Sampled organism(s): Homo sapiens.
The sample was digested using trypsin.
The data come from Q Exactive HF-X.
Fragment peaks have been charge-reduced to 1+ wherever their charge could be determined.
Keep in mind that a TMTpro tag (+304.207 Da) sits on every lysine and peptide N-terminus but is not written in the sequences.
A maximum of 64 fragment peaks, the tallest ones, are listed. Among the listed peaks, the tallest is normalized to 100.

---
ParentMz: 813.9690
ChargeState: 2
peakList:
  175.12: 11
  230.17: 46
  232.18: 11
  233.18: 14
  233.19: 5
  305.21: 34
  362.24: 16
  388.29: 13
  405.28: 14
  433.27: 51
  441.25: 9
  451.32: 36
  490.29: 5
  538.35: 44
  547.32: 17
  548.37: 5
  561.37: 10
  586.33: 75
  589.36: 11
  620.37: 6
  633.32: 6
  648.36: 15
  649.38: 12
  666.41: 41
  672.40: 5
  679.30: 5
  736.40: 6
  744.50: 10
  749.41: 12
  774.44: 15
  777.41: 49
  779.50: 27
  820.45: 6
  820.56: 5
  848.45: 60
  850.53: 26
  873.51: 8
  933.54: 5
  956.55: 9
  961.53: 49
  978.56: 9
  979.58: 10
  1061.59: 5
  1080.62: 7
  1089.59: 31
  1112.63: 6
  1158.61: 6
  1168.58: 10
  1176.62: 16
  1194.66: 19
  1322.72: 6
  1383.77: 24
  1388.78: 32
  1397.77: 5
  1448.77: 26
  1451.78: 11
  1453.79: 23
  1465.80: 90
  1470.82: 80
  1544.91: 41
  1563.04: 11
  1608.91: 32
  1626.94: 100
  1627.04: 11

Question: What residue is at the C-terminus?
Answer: Lysine [K].

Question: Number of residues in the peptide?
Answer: Length: 9 residues.

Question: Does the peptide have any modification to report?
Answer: No.

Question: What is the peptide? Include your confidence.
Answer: QNTEALQSK
Reliability: 99%

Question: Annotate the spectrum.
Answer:
whole tag: 305.21
a1: 405.28
b1: 433.27
y1: 451.32
y6++: 490.29
y2: 538.35
b2: 547.32
a3: 620.37
b3: 648.36
y3-NH3: 649.38
y3: 666.41
a4: 749.41
b4: 777.41
y4: 779.50
a5: 820.45
b5: 848.45
y5: 850.53
a6: 933.54
b6: 961.53
y6: 979.58
a7: 1061.59
y7: 1080.62
b7: 1089.59
b8-H2O: 1158.61
b8: 1176.62
y8: 1194.66
precursor: 1626.94

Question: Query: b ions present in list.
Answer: b1, b2, b3, b4, b5, b6, b7 and b8.

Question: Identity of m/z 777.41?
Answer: The peak at m/z 777.41 is assigned to b4, which represents the first 4 residues (QNTE), charge 1+.

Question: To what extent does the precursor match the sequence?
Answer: Computed m/z 813.9690, giving 0.0 ppm error.